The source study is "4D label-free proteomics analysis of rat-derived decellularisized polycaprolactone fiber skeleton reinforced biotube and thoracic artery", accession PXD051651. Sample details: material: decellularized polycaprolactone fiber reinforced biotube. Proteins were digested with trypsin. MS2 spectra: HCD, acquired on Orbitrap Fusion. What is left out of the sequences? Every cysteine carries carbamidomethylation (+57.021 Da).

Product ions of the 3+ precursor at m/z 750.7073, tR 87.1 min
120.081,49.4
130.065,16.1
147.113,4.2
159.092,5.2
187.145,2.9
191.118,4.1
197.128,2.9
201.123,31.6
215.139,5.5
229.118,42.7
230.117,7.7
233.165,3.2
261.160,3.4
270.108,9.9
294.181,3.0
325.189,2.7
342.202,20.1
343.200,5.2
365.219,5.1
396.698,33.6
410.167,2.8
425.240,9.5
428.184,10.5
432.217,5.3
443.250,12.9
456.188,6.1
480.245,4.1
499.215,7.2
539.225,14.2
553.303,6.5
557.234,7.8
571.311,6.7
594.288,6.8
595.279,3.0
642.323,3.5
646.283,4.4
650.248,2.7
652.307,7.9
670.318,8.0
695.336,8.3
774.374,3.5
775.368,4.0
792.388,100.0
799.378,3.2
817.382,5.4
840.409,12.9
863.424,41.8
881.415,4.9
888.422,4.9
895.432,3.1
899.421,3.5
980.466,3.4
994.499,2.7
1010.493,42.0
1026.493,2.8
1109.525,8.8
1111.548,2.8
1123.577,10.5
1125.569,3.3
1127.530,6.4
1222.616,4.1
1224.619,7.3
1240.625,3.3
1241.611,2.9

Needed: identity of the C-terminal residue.
Lysine (K)

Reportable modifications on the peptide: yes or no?
No, there is none to report.

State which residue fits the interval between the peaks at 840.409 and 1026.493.
Between the peaks lies a gap of 186.084, matching tryptophan (W), for which the residue mass is 186.079.

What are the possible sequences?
{"DLLTQPGDWTLFAPTNDAFK": "99%"}

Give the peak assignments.
120.081 F immonium; 147.113 y1; 159.092 W immonium; 187.145 internal-LT-CO; 197.128 internal-LT-H2O; 201.123 a2; 215.139 internal-LT; 229.118 b2; 233.165 internal-LF-CO; 261.160 internal-LF; 270.108 internal-PGD; 294.181 y2; 325.189 internal-LTQ-H2O; 342.202 b3; 343.200 internal-LTQ; 365.219 y3; 396.698 y7^2; 425.240 b4-H2O; 432.217 y8^2; 443.250 b4; 456.188 internal-PGDW; 480.245 y4; 499.215 internal-PTNDA; 553.303 b5-H2O; 557.234 internal-PGDWT; 571.311 b5; 594.288 y5; 646.283 internal-PTNDAF; 670.318 internal-PGDWTL; 695.336 y6; 774.374 y7-H2O; 775.368 y7-NH3; 792.388 y7; 840.409 b8; 863.424 y8; 895.432 y16-H2O^2; 1010.493 y9; 1026.493 b9; 1109.525 b10-H2O; 1123.577 y10; 1127.530 b10; 1222.616 b11-H2O; 1224.619 y11; 1240.625 b11

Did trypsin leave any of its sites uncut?
Zero.